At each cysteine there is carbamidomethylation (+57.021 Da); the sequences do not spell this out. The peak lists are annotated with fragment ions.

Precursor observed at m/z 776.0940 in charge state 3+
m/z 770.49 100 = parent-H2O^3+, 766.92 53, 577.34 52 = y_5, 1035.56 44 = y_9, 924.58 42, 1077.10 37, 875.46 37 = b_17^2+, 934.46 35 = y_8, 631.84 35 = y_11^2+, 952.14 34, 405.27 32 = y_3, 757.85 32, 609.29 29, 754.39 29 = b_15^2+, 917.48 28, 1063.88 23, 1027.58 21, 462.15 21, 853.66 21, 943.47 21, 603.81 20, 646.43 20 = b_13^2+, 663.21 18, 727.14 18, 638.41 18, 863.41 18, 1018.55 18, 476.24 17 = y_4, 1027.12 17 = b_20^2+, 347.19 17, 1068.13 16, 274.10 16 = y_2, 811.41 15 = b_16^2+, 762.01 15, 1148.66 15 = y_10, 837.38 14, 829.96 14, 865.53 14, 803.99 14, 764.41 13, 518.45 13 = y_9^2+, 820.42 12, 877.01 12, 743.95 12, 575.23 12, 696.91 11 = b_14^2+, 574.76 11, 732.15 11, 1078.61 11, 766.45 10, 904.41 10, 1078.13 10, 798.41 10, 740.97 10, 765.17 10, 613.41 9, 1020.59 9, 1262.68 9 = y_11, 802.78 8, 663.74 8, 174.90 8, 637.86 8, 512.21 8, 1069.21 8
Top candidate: AKPLVGNVDAVNITDNQTAMVR, probability 0.99
PTMs: none; Formula: C98H168N30O33S; Matched intensity: 38%; Bonds covered: 10 of 21; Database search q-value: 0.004

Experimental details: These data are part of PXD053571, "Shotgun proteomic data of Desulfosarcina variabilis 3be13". Source species: Desulfosarcina variabilis str. Montpellier. Recorded for this sample: strain: 3be13; material: cell pellet. Proteolysis: trypsin. Instrument of acquisition: Bruker Daltonics amaZon series. Low-resolution MS/MS; allow 0.5 m/z on fragment masses.